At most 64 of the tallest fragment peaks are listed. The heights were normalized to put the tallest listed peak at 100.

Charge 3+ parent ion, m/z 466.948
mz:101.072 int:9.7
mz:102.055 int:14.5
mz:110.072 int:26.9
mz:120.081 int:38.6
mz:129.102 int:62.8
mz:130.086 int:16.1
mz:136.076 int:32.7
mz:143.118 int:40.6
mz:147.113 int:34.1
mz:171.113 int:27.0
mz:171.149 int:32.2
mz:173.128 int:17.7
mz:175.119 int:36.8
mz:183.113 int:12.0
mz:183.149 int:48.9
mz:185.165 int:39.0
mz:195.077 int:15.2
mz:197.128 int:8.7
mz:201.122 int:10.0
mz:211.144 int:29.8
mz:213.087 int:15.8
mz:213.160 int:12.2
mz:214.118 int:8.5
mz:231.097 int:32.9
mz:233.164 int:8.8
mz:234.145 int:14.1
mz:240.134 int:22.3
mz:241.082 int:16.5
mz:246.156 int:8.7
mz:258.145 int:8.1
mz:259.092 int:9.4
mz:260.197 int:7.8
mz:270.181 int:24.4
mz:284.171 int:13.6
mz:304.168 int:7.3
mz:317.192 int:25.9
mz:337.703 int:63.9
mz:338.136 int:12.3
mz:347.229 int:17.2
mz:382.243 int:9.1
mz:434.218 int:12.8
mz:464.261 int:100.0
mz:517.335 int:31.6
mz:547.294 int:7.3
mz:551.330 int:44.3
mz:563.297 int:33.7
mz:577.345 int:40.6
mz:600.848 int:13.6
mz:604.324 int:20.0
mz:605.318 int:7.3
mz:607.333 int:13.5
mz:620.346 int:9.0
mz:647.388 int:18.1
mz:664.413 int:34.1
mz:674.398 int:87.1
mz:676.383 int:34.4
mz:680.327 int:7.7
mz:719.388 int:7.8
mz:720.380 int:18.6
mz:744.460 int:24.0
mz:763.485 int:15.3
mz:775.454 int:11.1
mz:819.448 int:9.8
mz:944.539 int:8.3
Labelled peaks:
147.113 y1
260.197 y2
347.229 y3
517.335 y5
744.460 y8
944.539 y10
600.848 y12++
129.102 y1-H2O
130.086 y1-NH3
464.261 y10-NH3++
171.149 a2
101.072 imm. Q
102.055 imm. E
ID: VVKQEAGGLGISIK
Assignment confidence: 0.99
Modifications: none; Calculated mass: 1397.8242 Da; Intensity explained: 25%; Bond coverage: 7 of 13; Source protein: Beta-2-syntrophin (Sntb2, Q61235); Neutral mass: 1397.822 Da; Order taken from the database: K3-Q4, E5-A6, G7-L9, G10-I11

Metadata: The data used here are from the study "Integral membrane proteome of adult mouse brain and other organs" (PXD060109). The biological source of the sample is Mus musculus. Proteolysis: trypsin.